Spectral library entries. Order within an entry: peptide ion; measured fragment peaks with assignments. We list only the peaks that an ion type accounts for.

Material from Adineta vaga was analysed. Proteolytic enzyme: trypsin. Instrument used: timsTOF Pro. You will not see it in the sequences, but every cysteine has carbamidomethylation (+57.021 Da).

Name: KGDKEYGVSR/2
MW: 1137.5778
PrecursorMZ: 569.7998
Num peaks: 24
262.15 4 y2
301.15 9 b3
320.16 4 internal YGV
418.24 22 y4
419.73 3 y7++
429.25 24 b4
430.19 8 internal GDKE
496.74 4 y9-H2O++
497.23 5 y9-NH3++
505.75 23 y9++
540.27 4 b5-H2O
560.79 19 prec-H2O++
561.29 72 prec-NH3++
581.31 36 y5
710.34 75 y6
721.36 14 b6
761.36 3 b7-NH3
838.44 54 y7
877.44 7 b8
935.46 3 y8-H2O
946.45 4 b9-H2O
953.47 10 y8
964.48 4 b9
1010.49 100 y9
Confidence: 99%

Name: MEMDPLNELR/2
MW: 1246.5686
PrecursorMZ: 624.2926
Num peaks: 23
233.10 7 a2
261.09 7 b2
288.20 7 y2
344.13 2 internal MDP
371.22 10 y6++
376.12 2 internal EMD
417.25 2 y3
420.22 2 y7-NH3++
428.73 1 y7++
489.15 2 b4-H2O
507.16 6 b4
531.29 13 y4
615.29 2 prec-H2O++
615.78 3 prec-NH3++
644.37 8 y5
724.41 5 y6-NH3
741.43 100 y6
856.45 34 y7
960.38 3 b8
987.49 41 y8
1098.52 3 y9-H2O
1099.50 5 y9-NH3
1116.54 6 y9
Confidence: 99%

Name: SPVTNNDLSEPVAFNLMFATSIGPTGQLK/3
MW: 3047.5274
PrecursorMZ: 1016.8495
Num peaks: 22
333.16 3 internal AFN
412.22 3 internal PVTN
445.28 4 y4
501.28 3 y10++
601.83 4 y12-NH3++
626.35 3 y6-NH3
643.38 44 y6
700.40 100 y7
813.49 22 y8
824.39 2 b8-NH3
841.41 8 b8
900.51 26 y9
928.43 3 b9
1001.56 27 y10
1010.85 10 prec-H2O+++
1040.46 5 b10-NH3
1057.48 22 b10
1072.60 17 y11
1219.66 11 y12
1253.61 5 b12
1324.64 6 b13
1350.71 7 y13
Confidence: 98%